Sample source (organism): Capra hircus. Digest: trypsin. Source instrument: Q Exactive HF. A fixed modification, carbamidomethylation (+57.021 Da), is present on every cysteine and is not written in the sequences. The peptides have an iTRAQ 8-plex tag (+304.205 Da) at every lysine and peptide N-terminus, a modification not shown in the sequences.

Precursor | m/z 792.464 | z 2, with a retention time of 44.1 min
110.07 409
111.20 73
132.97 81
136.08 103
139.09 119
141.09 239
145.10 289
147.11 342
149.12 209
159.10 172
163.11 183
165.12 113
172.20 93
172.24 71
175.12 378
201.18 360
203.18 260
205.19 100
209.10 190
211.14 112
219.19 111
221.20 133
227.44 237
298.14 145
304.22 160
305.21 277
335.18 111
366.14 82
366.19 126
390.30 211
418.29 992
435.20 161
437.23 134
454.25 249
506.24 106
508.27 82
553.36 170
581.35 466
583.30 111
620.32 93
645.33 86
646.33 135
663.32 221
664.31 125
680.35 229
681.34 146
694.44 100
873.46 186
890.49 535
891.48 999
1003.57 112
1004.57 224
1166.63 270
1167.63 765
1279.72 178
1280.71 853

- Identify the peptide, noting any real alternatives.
  IYIPLPEAHAR (prob. 0.99)

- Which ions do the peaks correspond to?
  418.29 -> b1; 890.49 -> y8; 581.35 -> b2; 110.07 -> immonium H; 175.12 -> y1; 305.21 -> cleaved tag; 1166.63 -> y10; 454.25 -> y4; 680.35 -> y6; 663.32 -> y6-NH3; 390.30 -> a1; 873.46 -> y8-NH3; 553.36 -> a2; 298.14 -> internal-PEA; 437.23 -> y4-NH3; 366.19 -> y3-NH3; 1003.57 -> y9; 583.30 -> y5; 506.24 -> internal-PEAHA; 136.08 -> immonium Y; 694.44 -> b3; 645.33 -> internal-PLPEAH; 508.27 -> internal-PLPEA

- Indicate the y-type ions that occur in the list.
  y1, y4, y5, y6, y8, y9 and y10.

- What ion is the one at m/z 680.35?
  The ion observed at m/z 680.35 is y6. It represents the last 6 residues (PEAHAR), charge 1+.